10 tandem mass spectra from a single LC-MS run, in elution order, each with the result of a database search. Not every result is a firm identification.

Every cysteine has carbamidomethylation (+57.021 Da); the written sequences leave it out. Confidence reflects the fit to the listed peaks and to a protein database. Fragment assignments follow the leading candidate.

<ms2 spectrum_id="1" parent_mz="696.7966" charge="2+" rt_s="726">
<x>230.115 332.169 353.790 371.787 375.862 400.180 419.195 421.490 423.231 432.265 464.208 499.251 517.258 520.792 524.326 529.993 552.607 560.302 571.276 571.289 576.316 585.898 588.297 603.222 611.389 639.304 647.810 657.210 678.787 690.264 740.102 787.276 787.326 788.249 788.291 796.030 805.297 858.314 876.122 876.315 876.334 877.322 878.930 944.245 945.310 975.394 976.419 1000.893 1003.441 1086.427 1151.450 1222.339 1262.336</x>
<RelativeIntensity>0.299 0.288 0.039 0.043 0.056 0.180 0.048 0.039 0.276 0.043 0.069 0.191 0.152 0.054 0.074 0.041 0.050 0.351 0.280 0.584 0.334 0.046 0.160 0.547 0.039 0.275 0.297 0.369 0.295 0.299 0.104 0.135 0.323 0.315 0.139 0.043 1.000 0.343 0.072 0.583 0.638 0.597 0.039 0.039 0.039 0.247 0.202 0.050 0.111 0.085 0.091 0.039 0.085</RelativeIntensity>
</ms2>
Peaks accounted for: 603.22 y4, 690.26 y5, 805.30 y6, 876.33 y7, 975.39 y8, 517.26 b5, 588.30 b6, 787.28 y6-18, 788.25 y6-17, 858.31 y7-18, 1086.43 y9-17, 400.18 b4-18, 499.25 b5-18, 571.28 b6-17, 560.30 a6, 647.81 precursor-98(2+), 230.12 int. TQ
ID: STTQVADSGY[+79.9663]QR
Estimated confidence: 90%
Could also be: -
Modifications: phosphorylation on Y10 | Precursor mass error: +4.9 ppm | Species: Homo sapiens | Precursor neutral mass: 1391.579 Da

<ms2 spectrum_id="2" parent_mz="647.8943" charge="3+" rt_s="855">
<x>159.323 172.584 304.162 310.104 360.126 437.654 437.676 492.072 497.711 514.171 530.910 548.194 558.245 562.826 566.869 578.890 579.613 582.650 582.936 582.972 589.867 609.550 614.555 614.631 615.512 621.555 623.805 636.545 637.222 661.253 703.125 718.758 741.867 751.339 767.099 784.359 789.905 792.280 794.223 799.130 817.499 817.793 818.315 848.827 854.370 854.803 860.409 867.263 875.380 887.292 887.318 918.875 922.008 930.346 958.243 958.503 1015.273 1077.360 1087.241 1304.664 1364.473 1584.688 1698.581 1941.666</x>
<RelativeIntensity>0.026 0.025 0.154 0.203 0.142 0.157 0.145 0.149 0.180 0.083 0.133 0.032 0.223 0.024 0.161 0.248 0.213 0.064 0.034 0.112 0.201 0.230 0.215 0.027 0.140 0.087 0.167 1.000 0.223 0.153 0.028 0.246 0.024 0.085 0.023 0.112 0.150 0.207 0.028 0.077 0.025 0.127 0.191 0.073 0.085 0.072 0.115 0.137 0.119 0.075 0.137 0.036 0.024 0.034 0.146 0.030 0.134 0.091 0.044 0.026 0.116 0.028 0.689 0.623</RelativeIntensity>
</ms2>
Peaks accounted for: 304.16 y2, 661.25 y9(2+), 718.76 y10(2+), 792.28 y11(2+), 1698.58 y12, 609.55 y13(3+), 1941.67 precursor
ID: DQDM[+15.9949]DEDY[+79.9663]NREMER
Estimated confidence: 90%
Could also be: -
Modifications: oxidation on M4 and phosphorylation on Y8 | Precursor mass error: +2.9 ppm | Species: Homo sapiens | Precursor neutral mass: 1940.661 Da

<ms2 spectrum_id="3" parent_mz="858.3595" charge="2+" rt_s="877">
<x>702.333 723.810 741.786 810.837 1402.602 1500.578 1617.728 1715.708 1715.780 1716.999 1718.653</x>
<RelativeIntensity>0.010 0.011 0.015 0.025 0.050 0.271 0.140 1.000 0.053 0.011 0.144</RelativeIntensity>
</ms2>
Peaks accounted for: 1500.58 y12, 1402.60 y12-98, 741.79 y12-18(2+), 1715.71 precursor
ID: SKPPPTYES[+79.9663]EEEDK
Estimated confidence: 35%
Could also be: SKPPPT[+79.9663]YESEEEDK (prob. 15%); SKPPPTY[+79.9663]ESEEEDK (prob. 5%); another sequence or form (prob. 45%)
Same sequence; the site is what is uncertain.
Precursor neutral mass: 1714.704 Da

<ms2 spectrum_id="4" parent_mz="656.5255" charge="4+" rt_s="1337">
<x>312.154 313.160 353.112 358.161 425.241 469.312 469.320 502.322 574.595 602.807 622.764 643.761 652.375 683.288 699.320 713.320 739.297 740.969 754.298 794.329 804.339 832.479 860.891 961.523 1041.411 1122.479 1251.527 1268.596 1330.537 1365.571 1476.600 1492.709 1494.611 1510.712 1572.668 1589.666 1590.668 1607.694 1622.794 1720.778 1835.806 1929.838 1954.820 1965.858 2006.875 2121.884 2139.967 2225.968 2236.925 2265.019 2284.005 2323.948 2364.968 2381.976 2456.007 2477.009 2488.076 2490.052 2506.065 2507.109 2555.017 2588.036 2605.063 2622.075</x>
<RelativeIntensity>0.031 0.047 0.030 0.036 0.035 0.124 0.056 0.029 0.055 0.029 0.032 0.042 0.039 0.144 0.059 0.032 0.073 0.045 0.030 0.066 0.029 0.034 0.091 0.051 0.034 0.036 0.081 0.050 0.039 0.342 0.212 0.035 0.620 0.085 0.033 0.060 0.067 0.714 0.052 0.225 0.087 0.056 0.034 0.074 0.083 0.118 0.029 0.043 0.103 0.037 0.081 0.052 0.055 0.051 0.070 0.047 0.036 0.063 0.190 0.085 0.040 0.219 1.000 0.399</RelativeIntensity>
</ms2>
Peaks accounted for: 502.32 y4, 832.48 y7, 961.52 y8, 602.81 y10(2+), 2236.93 y18, 2323.95 y19, 794.33 y20(3+), 2477.01 b21
ID: QNGSNDSDRY[+79.9663]SDNEEDSKIELK
Estimated confidence: 65%
Could also be: QNGSNDS[+79.9663]DRYSDNEEDSKIELK (prob. 5%); QNGSNDSDRYS[+79.9663]DNEEDSKIELK (prob. 5%); QNGS[+79.9663]NDSDRYSDNEEDSKIELK (prob. 5%)
Same sequence; the site is what is uncertain.
Species: Homo sapiens | Precursor neutral mass: 2622.073 Da

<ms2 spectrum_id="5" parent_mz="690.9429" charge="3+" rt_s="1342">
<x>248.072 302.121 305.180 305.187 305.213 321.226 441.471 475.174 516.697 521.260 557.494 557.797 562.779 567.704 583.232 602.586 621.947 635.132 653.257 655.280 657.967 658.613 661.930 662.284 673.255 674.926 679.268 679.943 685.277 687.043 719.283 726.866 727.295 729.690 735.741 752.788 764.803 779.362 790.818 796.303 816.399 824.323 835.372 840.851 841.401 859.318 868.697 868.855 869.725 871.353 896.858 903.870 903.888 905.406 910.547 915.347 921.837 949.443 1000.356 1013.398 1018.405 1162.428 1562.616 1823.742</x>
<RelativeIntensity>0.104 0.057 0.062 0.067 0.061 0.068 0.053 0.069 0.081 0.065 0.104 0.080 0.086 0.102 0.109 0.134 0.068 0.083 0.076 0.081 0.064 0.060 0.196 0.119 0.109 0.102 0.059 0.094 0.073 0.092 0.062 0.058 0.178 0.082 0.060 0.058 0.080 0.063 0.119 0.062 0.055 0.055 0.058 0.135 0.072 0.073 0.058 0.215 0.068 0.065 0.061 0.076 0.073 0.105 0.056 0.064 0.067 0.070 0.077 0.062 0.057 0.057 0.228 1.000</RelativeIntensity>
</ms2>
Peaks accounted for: 305.18 y3, 521.26 y5, 790.82 y14(2+), 868.86 y16(2+), 1823.74 y17, 661.93 y18(3+), 248.07 b2, 1562.62 y14-18, 903.87 y17-17(2+), 685.28 precursor-17(3+)
ID: SCSGVEFSTSGHAY[+79.9663]TDTGK
Estimated confidence: 45%
Could also be: SCSGVEFSTS[+79.9663]GHAYTDTGK (prob. 20%); SCSGVEFS[+79.9663]TSGHAYTDTGK (prob. 15%); SCSGVEFST[+79.9663]SGHAYTDTGK (prob. 10%)
Same sequence; the site is what is uncertain.
Species: Homo sapiens | Precursor neutral mass: 2069.807 Da

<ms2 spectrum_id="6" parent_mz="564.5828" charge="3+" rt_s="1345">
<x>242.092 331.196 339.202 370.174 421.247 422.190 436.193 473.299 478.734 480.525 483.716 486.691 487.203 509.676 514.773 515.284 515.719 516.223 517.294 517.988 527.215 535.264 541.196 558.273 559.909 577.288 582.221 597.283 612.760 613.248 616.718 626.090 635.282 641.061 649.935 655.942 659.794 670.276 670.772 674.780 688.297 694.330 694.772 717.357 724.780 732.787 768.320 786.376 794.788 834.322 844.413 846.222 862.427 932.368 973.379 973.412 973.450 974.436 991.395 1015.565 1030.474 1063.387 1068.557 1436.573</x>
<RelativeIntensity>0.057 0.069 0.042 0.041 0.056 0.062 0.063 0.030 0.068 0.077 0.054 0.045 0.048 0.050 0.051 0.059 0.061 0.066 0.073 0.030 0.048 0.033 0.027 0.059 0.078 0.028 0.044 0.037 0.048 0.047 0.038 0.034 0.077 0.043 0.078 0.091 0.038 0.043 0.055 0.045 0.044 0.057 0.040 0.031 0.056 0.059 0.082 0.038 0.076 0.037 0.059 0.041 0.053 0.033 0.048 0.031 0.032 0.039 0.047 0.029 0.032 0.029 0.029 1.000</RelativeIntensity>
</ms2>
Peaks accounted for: 973.41 y8, 487.20 y8(2+), 612.76 y10(2+), 670.28 y11(2+), 1436.57 y12, 768.32 y13(2+), 688.30 b12(2+), 670.77 y11(2+) iso1
ID: GVVPDNHPY[+79.9663]CVGAAR
Estimated confidence: 90%
Could also be: -
Modifications: phosphorylation on Y9 | Precursor mass error: -1.3 ppm | Species: Homo sapiens | Precursor neutral mass: 1690.727 Da

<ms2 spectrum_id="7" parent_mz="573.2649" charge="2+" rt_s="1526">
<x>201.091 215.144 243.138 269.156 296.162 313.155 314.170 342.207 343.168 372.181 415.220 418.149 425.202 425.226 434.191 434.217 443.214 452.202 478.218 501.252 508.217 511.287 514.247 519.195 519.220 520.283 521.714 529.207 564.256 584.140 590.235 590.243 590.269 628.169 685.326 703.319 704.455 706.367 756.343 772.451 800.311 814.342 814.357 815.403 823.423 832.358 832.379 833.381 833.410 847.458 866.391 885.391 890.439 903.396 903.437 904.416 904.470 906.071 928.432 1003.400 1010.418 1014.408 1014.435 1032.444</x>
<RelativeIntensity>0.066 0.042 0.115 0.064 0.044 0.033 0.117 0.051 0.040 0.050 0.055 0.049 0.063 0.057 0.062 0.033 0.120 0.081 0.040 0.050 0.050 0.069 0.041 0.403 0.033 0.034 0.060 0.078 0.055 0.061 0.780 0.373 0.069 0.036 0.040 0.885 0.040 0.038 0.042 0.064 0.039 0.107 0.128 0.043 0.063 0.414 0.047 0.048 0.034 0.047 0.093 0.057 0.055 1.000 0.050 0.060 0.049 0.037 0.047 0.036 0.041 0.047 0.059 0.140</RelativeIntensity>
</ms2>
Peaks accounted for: 418.15 y2, 519.20 y3, 590.24 y4, 703.32 y5, 832.36 y6, 903.40 y7, 452.20 y7(2+), 1032.44 y8, 243.14 b2, 314.17 b3, 443.21 b4, 814.36 y6-18, 885.39 y7-18, 1014.44 y8-18, 508.22 y8-17(2+), 296.16 b3-18, 425.20 b4-18, 415.22 a4, 564.26 precursor-18(2+), 529.21 int. IATY[+79.9663]
ID: LEAEIATY[+79.9663]R
Estimated confidence: 99%
Could also be: -
Modifications: phosphorylation on Y8 | Precursor mass error: -1.1 ppm | Species: Homo sapiens | Precursor neutral mass: 1144.515 Da

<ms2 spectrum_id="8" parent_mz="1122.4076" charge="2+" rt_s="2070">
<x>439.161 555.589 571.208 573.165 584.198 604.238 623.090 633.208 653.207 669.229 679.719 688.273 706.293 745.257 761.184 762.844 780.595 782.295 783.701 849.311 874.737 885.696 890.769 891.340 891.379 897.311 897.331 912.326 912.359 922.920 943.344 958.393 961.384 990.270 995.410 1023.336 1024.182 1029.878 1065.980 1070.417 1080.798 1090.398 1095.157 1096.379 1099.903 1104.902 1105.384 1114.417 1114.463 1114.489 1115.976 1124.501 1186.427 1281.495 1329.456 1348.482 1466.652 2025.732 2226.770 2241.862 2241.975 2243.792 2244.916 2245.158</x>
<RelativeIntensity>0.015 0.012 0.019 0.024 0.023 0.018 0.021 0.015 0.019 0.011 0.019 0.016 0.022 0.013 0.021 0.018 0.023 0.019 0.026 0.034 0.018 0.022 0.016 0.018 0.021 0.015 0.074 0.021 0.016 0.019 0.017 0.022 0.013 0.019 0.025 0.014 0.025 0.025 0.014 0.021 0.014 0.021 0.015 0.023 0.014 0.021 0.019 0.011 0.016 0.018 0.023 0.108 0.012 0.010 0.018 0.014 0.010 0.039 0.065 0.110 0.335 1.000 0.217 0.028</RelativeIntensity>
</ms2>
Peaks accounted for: 849.31 y7, 2025.73 y17, 439.16 b4, 669.23 b6, 782.30 b7, 897.33 b8, 745.26 y6-17, 584.20 y10-17(2+), 1329.46 y11-18, 1090.40 precursor-64(2+), 2243.79 precursor
ID: SMGYDDLDYGM[+15.9949]MSDY[+79.9663]GTAR
Estimated confidence: 60%
Could also be: SMGYDDLDYGM[+15.9949]MS[+79.9663]DYGTAR (prob. 10%); SMGYDDLDYGMM[+15.9949]S[+79.9663]DYGTAR (prob. 10%); SMGYDDLDYGM[+15.9949]MSDYGT[+79.9663]AR (prob. 5%); another sequence or form (prob. 15%)
Same sequence; the site is what is uncertain.
Species: Homo sapiens | Precursor neutral mass: 2242.801 Da

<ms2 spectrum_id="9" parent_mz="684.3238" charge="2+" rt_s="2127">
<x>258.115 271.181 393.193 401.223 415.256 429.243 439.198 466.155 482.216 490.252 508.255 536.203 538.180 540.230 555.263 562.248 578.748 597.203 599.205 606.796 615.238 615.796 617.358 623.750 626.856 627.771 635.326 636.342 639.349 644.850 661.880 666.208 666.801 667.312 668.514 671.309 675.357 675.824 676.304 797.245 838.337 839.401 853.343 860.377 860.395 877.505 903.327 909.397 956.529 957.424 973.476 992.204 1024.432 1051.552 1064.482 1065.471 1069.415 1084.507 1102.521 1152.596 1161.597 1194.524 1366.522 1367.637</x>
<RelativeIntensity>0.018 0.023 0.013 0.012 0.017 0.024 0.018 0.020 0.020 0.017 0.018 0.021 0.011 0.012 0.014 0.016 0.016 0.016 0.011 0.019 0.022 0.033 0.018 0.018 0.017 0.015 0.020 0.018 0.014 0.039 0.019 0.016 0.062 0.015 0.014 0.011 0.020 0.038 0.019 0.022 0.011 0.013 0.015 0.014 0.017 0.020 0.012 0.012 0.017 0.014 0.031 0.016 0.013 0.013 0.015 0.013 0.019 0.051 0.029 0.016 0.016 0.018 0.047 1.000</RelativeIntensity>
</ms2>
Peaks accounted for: 617.36 y5, 860.40 y6, 973.48 y7, 1102.52 y8, 615.80 y9(2+), 508.26 b4, 1064.48 b8, 1084.51 y8-18, 606.80 y9-18(2+), 635.33 precursor-98(2+), 1367.64 precursor
ID: HQELY[+79.9663]SLLER
Estimated confidence: 90%
Could also be: -
Modifications: phosphorylation on Y5 | Precursor mass error: +3.5 ppm | Species: Homo sapiens | Precursor neutral mass: 1366.633 Da

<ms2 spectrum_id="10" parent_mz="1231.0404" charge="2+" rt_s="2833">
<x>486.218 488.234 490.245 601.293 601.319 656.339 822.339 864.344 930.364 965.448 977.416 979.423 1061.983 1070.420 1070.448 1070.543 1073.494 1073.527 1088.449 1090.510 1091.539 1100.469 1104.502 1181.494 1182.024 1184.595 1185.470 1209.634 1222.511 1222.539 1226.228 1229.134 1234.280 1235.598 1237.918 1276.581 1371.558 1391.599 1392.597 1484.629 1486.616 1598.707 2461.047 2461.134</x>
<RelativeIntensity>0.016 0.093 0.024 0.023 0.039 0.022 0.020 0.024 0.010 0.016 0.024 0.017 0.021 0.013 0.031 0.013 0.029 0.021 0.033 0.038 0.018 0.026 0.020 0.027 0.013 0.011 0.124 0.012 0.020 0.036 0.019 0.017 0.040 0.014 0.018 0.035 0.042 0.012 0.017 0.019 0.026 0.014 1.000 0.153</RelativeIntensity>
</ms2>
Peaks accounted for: 488.23 y4, 601.32 y5, 1070.45 y8, 1185.47 y9, 1371.56 y10, 1484.63 y11, 1181.49 y18(2+), 864.34 b7, 977.42 b8, 1090.51 b9, 1276.58 b10, 1391.60 b11, 1073.49 b9-17, 1182.02 precursor-98(2+), 1222.51 precursor-17(2+), 2461.05 precursor, 1392.60 b11 iso1
ID: VYENDDQLLWDPEY[+79.9663]LPEDK
Estimated confidence: 90%
Could also be: -
Modifications: phosphorylation on Y14 | Precursor mass error: +10.2 ppm | Species: Homo sapiens | Precursor neutral mass: 2460.066 Da

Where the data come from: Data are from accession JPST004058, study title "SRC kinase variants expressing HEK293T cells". organism=Homo sapiens. Recorded for this sample: strain: HEK293T; material: cell lysate; extract: TiO2 phosphopeptide enrichment. Proteolytic enzyme: trypsin.